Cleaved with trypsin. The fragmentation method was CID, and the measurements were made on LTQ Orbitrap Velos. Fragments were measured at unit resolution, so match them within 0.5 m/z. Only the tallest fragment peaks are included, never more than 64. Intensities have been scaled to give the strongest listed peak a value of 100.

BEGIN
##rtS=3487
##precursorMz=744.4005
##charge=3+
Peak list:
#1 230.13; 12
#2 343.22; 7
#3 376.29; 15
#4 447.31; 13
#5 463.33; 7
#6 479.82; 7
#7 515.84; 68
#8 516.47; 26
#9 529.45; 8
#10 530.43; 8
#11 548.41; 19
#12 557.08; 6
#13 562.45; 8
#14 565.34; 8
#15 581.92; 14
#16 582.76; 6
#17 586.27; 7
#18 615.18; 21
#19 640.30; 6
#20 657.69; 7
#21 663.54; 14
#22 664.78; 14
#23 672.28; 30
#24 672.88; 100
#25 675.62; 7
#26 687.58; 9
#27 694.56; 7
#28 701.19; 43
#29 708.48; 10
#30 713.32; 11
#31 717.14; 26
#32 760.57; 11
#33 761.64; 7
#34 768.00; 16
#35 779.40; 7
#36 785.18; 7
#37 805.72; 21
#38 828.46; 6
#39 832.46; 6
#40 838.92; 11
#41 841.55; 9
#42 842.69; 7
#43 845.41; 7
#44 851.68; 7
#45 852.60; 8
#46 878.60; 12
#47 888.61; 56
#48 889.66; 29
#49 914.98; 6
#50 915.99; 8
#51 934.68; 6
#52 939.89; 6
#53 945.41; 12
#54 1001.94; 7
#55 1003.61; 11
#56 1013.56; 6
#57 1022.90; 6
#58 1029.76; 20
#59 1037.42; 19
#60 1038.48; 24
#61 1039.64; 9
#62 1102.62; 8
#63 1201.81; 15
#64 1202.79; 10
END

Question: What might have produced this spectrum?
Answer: [TMT6plex]-AVERETDVVDGAPLFVER [very strong, 99%]

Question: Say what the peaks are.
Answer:
- b7 2+, 515.84
- b3, 529.45
- b9 2+, 615.18
- y5, 663.54
- b10 2+, 672.28
- b11 2+, 701.19
- y6, 760.57
- y6 iso1, 761.64
- b13 2+, 785.18
- b14 2+, 841.55
- y8, 888.61
- y8 iso1, 889.66
- y9, 1003.61
- b7-NH3, 1013.56
- y10, 1102.62
- y11, 1201.81
- y11 iso1, 1202.79

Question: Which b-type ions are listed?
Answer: b3, b7, b9, b10, b11, b13 and b14.

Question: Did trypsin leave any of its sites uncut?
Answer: Cleavage was missed after R4, for a total of 1.

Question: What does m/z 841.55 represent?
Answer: What appears at m/z 841.55 is b14 2+, namely the first 14 residues (AVERETDVVDGAPL), charge 2+.

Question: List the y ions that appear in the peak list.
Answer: y5, y6, y8, y9, y10 and y11.